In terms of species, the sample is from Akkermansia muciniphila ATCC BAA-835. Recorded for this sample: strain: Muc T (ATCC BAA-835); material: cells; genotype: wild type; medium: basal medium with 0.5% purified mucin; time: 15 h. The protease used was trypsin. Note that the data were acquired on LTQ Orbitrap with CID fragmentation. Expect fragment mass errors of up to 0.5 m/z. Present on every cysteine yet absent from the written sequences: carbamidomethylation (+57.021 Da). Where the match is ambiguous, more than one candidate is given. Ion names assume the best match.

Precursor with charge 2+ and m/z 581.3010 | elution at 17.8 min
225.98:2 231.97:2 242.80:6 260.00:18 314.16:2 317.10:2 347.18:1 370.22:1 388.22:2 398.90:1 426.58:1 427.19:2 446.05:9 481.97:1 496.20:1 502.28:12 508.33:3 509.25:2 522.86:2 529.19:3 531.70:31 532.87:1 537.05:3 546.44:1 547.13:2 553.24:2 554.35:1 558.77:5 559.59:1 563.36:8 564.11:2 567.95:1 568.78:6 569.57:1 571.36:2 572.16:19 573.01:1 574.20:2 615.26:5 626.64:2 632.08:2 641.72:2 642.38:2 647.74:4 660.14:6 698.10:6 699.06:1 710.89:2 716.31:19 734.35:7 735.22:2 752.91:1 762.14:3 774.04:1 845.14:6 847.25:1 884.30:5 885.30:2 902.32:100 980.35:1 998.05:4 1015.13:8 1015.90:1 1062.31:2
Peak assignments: 502.28 [y4], 615.26 [y5], 716.31 [y6], 531.70 [y9^2], 446.05 [b4], 660.14 [b6], 529.19 [b5-H2O], 231.97 [a2], 260.00 [b2 or y2], 902.32 [y8 or b8], 572.16 [p-H2O^2]
Proposed peptides: {"VCGETLNQIK": 0.99}
Modified residues: only the fixed ones
Formula: C48H84N14O17S
Bond coverage: 4 of 9
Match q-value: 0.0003
Source protein: Non-specific serine/threonine protein kinase (Amuc_1769, B2UMN1)
Location: 816-825
Organism: Akkermansia muciniphila